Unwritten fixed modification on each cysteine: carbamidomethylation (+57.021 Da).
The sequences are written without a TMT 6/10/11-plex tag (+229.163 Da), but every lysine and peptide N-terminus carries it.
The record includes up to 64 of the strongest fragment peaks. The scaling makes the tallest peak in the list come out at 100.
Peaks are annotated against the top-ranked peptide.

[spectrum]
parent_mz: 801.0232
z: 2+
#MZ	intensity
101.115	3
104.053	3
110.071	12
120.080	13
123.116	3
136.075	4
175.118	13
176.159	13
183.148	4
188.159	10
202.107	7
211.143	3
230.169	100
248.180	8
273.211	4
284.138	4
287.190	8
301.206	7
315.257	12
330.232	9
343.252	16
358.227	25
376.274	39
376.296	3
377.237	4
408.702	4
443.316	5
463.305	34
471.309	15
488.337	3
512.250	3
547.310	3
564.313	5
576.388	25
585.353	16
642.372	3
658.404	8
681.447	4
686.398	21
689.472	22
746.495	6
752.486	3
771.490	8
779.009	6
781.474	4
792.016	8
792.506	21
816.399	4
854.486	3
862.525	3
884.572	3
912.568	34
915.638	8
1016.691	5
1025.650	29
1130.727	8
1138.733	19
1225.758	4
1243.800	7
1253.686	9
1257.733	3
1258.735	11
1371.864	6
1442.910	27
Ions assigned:
mz,ion
376.274,y1 +K
463.305,y2 +S
576.388,y3 +L
689.472,y4 +L
915.638,y6 +LL
1016.691,y7 +T
1130.727,y8 +N
287.190,b1 +G
358.227,b2 +A
471.309,b3 +L
585.353,b4 +N
686.398,b5 +T
912.568,b7 +LL
1025.650,b8 +L
1138.733,b9 +L
1225.758,b10 +S
781.474,b6-H2O
330.232,a2
443.316,a3
658.404,a5
884.572,a7
792.016,prec-H2O++
792.506,prec-NH3++
230.169,cleaved tag
Sequence: GALNTLLLLSK
P(correct): 99%
Close rivals: none
PTMs: only the fixed ones; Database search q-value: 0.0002; Protein: Serine racemase (NEMVEDRAFT_v1g93233, A7RTQ7); Residues: 63-73; Organism: Nematostella vectensis

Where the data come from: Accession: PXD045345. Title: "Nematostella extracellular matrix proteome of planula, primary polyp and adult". The sample under study is from Nematostella vectensis. The proteins underwent trypsin digestion. Data were collected on Q Exactive.